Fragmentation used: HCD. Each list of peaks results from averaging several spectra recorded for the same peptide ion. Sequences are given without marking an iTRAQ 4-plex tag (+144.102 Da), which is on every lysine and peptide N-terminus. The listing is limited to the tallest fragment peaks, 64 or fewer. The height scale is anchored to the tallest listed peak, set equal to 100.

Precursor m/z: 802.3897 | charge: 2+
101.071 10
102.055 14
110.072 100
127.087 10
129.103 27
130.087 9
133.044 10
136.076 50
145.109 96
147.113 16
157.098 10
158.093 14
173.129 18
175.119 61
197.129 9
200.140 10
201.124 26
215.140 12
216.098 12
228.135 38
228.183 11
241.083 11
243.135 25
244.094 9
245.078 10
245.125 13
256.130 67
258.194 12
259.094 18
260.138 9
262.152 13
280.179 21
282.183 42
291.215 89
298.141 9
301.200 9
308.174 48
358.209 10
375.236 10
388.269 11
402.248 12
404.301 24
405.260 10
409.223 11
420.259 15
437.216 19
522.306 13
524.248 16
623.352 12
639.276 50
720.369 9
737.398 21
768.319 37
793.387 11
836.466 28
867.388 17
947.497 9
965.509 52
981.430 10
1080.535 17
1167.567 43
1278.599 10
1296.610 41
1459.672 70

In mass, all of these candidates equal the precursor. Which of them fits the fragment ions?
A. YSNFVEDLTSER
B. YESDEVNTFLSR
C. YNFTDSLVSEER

Candidate B. The counts of b and y ions that match are 4 for A, 18 for B and 3 for C.

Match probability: 99%
Peak labels:
102.055	immonium E
136.076	immonium Y
145.109	cleaved tag
158.093	y1-NH3
173.129	internal LS-CO
175.119	y1
201.124	internal LS
216.098	internal NT
245.078	internal DE
245.125	y2-NH3
262.152	y2
280.179	a1
308.174	b1
358.209	y3-NH3
375.236	y3
409.223	a2
437.216	b2
522.306	y4
524.248	b3
623.352	y5
639.276	b4
720.369	y6-NH3
737.398	y6
768.319	b5
793.387	p-H2O++
836.466	y7
867.388	b6
947.497	y8-H2O
965.509	y8
981.430	b7
1080.535	y9
1167.567	y10
1278.599	y11-H2O
1296.610	y11